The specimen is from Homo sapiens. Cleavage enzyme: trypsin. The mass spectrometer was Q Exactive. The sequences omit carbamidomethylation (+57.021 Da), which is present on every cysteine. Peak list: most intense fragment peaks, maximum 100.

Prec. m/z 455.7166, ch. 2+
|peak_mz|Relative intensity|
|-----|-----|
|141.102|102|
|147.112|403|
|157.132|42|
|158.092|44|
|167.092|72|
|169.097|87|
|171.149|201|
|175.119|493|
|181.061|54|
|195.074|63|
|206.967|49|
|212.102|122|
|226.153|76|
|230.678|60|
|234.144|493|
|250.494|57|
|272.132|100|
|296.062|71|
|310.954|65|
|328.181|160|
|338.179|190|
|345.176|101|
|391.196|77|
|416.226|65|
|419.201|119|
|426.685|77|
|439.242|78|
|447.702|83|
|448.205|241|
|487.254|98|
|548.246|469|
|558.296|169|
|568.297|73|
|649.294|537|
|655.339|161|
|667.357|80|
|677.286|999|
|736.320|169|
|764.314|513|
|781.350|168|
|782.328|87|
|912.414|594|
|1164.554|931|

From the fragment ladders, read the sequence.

A neutral mass of 909.419 Da follows from the precursor at m/z 455.7166 with charge 2+.

The b series goes from the N-terminus, and its starting value is a proton (1.007):
b2 272.132: +271.125 = a gap that could be D + R
b3 419.201: +147.069 = F
b4 548.246: +129.045 = E
b5 677.286: +129.040 = E
b6 764.314: +87.028 = S
Subtract the last b ion from the whole peptide (MH+, less water): 128.10 = K

Together the steps give (271.125 Da)FEESK, with each open stretch written as its mass.

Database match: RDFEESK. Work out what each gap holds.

271.125: RD, 271.128 by calculation
Whole peptide: calculated 909.419 Da, measured 909.419.

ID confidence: probable, 95%
Matched peaks: [(147.11, "y1"), (234.14, "y2"), (272.13, "b2"), (345.18, "y3-H2O"), (419.20, "b3"), (548.25, "b4"), (649.29, "a5"), (677.29, "b5"), (736.32, "y6-H2O"), (764.31, "b6")]